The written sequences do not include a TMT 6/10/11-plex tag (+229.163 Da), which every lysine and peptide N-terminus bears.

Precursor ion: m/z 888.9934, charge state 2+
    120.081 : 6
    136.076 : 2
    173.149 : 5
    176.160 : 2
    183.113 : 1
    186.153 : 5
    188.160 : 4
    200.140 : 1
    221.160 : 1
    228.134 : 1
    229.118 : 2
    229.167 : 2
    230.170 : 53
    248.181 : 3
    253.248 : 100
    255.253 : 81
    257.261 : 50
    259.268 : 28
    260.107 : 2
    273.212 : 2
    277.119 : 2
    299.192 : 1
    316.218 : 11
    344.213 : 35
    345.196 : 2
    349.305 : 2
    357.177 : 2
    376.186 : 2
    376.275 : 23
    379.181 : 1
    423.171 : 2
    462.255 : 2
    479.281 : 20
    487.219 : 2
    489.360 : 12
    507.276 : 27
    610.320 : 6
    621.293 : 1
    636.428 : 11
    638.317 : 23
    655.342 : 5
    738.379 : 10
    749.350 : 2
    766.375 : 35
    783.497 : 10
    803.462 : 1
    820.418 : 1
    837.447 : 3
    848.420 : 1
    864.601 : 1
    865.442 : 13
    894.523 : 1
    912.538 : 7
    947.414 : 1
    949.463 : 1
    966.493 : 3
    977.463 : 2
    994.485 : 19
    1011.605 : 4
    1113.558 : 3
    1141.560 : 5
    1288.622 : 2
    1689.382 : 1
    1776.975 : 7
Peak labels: 120.081 [F immonium], 136.076 [Y immonium], 200.140 [internal QV-CO], 228.134 [internal QV], 229.118 [internal VE], 230.170 [tag ion], 260.107 [internal MQ], 277.119 [internal EF], 316.218 [a1], 344.213 [b1], 357.177 [internal QVE], 376.186 [internal VEF], 376.275 [y1], 423.171 [internal YMQ], 479.281 [a2], 489.360 [y2], 507.276 [b2], 610.320 [a3], 621.293 [b3-NH3], 636.428 [y3], 638.317 [b3], 738.379 [a4], 749.350 [b4-NH3], 766.375 [b4], 783.497 [y4], 837.447 [a5], 848.420 [b5-NH3], 865.442 [b5], 894.523 [y5-H2O], 912.538 [y5], 966.493 [a6], 977.463 [b6-NH3], 994.485 [b6], 1011.605 [y6], 1113.558 [a7], 1141.560 [b7], 1288.622 [b8], 1776.975 [precursor]
Peptide: NYMQVEFFLK
Confidence: confident
Also possible: n/a
Mods: only the fixed ones
Matched intensity: 55%
Cleavages seen: 9 of 9
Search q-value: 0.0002
Precursor neutral mass: 1775.972 Da

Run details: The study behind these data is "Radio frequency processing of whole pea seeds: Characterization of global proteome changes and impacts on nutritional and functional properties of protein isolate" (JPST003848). The sample is from Lathyrus oleraceus subsp. oleraceus. Conditions of this sample: material: seed protein isolate. Peptides were produced with trypsin as the protease. MS/MS acquired on Q Exactive.